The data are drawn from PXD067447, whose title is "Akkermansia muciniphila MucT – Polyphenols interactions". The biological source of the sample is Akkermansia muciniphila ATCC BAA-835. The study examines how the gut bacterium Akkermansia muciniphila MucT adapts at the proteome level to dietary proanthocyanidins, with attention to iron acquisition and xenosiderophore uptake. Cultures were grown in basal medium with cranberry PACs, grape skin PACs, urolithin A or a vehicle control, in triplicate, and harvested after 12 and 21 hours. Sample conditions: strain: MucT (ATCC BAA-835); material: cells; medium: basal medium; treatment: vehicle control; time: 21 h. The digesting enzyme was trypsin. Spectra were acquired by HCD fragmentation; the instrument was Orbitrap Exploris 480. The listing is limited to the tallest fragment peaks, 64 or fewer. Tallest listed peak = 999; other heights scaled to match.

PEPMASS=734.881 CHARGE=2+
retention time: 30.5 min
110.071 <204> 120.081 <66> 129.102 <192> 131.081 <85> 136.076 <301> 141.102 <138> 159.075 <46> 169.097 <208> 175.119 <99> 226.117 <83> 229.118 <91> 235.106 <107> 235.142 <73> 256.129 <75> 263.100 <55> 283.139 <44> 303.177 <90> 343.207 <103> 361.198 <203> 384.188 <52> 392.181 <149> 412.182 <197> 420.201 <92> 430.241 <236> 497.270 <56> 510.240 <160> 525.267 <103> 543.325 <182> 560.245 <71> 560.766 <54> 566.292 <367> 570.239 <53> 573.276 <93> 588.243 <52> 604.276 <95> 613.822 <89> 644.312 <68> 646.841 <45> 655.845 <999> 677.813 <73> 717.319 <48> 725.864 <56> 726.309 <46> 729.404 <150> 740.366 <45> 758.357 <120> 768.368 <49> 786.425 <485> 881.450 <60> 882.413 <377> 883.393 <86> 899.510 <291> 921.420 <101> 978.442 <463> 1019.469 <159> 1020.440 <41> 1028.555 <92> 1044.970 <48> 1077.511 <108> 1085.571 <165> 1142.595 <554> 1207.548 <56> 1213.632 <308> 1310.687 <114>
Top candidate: SAPAGGELGWISPAR [almost certain]
Modified residues: none | Formula: C65H101N19O20 | Bond coverage: 12 of 14 | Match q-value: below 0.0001 | Protein: PpiC-type peptidyl-prolyl cis-trans isomerase (Amuc_0167, B2ULW7) | Position in protein: 258-272 | Observed mass: 1467.747 Da
Peak labels:
  655.85 y13²⁺
  1142.60 y11
  786.43 y7
  1213.63 y12
  899.51 y8
  430.24 y4
  169.10 internal AP
  412.18 internal PAGGE
  543.33 y5
  1085.57 y10
  729.40 y6
  141.10 internal AP-CO
  1310.69 y13
  525.27 internal PAGGEL
  343.21 y3
  175.12 y1
  1028.56 y9
  131.08 a2
  226.12 internal PAG
  256.13 b3
  384.19 b5
  159.08 b2
  646.84 y13-H2O²⁺
  283.14 internal PAGG
Probably co-isolated: IDYVGYNAPDWR [z=2] - b2 229.12, y2 361.20, b3 392.18, y4 573.28, y5 644.31, y6 758.36, y7 921.42, y8 978.44, y9 1077.51